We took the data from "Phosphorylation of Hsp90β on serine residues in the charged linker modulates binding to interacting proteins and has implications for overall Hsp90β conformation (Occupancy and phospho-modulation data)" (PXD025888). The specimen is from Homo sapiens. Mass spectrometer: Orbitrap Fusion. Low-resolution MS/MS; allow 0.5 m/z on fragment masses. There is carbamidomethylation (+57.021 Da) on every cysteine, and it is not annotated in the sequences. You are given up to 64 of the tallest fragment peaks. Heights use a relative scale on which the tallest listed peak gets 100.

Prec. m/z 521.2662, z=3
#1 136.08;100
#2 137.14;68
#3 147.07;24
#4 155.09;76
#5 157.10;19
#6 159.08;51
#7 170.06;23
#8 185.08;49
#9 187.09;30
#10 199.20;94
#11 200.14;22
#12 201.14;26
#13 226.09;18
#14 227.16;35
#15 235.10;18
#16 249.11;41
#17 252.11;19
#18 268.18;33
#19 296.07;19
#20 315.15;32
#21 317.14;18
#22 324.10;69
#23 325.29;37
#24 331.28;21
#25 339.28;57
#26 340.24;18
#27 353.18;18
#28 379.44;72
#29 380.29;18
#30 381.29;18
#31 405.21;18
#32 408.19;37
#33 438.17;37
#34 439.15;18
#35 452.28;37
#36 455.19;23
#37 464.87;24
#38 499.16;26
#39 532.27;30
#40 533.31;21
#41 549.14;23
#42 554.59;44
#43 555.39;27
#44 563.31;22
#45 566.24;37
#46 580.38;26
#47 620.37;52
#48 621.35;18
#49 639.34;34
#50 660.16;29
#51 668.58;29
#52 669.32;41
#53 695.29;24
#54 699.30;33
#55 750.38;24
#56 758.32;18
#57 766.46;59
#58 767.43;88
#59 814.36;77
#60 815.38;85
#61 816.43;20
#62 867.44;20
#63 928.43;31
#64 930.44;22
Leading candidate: WHNQETGEQIAIK(+8.01) (confidence 99%)
Modifications: a heavy SILAC label on K13
Theoretical neutral mass: 1560.7776 Da
Matched intensity: 26%
Bond coverage: 10 of 12
Protein match: Inhibitor of nuclear factor kappa-B kinase subunit beta (IKBKB, O14920)
Species: Homo sapiens
Order taken from the database: W1-H2, G7-E8
Peak identities:
#1 136.08;100 <n/a>
#2 137.14;68 <n/a>
#3 147.07;24 <n/a>
#4 155.09;76 <y1+>
#5 157.10;19 <n/a>
#6 159.08;51 <W immonium>
#7 170.06;23 <y3++>
#8 185.08;49 <n/a>
#9 187.09;30 <n/a>
#10 199.20;94 <n/a>
#11 200.14;22 <n/a>
#12 201.14;26 <n/a>
#13 226.09;18 <n/a>
#14 227.16;35 <n/a>
#15 235.10;18 <n/a>
#16 249.11;41 <n/a>
#17 252.11;19 <n/a>
#18 268.18;33 <y2+>
#19 296.07;19 <a2+>
#20 315.15;32 <n/a>
#21 317.14;18 <n/a>
#22 324.10;69 <b2+>
#23 325.29;37 <n/a>
#24 331.28;21 <n/a>
#25 339.28;57 <y3+>
#26 340.24;18 <n/a>
#27 353.18;18 <n/a>
#28 379.44;72 <n/a>
#29 380.29;18 <n/a>
#30 381.29;18 <n/a>
#31 405.21;18 <n/a>
#32 408.19;37 <n/a>
#33 438.17;37 <b3+>
#34 439.15;18 <n/a>
#35 452.28;37 <y4+>
#36 455.19;23 <n/a>
#37 464.87;24 <n/a>
#38 499.16;26 <y9++>
#39 532.27;30 <n/a>
#40 533.31;21 <n/a>
#41 549.14;23 <n/a>
#42 554.59;44 <n/a>
#43 555.39;27 <n/a>
#44 563.31;22 <n/a>
#45 566.24;37 <b4+>
#46 580.38;26 <y5+>
#47 620.37;52 <n/a>
#48 621.35;18 <n/a>
#49 639.34;34 <n/a>
#50 660.16;29 <n/a>
#51 668.58;29 <n/a>
#52 669.32;41 <n/a>
#53 695.29;24 <b5+>
#54 699.30;33 <n/a>
#55 750.38;24 <n/a>
#56 758.32;18 <n/a>
#57 766.46;59 <y7+>
#58 767.43;88 <n/a>
#59 814.36;77 <n/a>
#60 815.38;85 <n/a>
#61 816.43;20 <n/a>
#62 867.44;20 <y8+>
#63 928.43;31 <n/a>
#64 930.44;22 <n/a>